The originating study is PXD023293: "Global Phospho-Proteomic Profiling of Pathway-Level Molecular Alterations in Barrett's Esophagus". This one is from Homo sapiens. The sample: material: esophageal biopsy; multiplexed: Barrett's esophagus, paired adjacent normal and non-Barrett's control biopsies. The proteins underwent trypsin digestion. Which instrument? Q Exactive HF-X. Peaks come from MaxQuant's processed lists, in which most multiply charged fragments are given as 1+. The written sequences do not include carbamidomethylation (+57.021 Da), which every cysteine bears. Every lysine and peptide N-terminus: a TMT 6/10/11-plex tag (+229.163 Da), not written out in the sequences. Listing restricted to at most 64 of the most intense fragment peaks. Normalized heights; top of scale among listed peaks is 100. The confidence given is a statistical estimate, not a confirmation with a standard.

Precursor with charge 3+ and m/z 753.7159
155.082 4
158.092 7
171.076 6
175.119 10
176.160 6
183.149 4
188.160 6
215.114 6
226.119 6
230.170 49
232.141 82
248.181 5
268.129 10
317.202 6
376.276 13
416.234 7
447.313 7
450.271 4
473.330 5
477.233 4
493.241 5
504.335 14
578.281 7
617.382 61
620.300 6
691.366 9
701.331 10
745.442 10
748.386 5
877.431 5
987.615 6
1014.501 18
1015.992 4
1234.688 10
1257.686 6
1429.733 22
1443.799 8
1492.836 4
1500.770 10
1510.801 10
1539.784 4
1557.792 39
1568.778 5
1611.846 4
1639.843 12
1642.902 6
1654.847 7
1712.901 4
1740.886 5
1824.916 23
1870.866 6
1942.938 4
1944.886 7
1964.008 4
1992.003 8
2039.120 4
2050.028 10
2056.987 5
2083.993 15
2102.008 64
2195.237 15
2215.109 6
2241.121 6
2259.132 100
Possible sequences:
#1 SCTLGEKFEETTADGR	99%
Modified residues: only the fixed ones
Molecular formula: C89[13C]8H157N23[15N]2O34S
Calculated mass: 2258.1255 Da
Bond coverage: 12 of 15
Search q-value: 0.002
Protein match: Fatty acid-binding protein 5 (FABP5, Q01469)
Neutral mass: 2258.126 Da
Fragment annotation: 175.119 (y(1) +R), 232.141 (y(2) +G), 620.300 (y(6)), 1568.778 (y(12)), 1942.938 (y(15) +CTL), 317.202 (b(1) +S), 477.233 (b(2) +C), 578.281 (b(3) +T), 691.366 (b(4) +L), 748.386 (b(5) +G), 877.431 (b(6) +E), 1234.688 (b(7) +K), 1510.801 (b(9) +FE), 1639.843 (b(10) +E), 1740.886 (b(11) +T), 1014.501 (b(14)^2 +TAD), 158.092 (y(1)-17), 215.114 (y(2)-17), 1824.916 (b(12)-17), 1611.846 (a(10)), 1712.901 (a(11)), 2259.132 (parent), 230.170 (whole tag)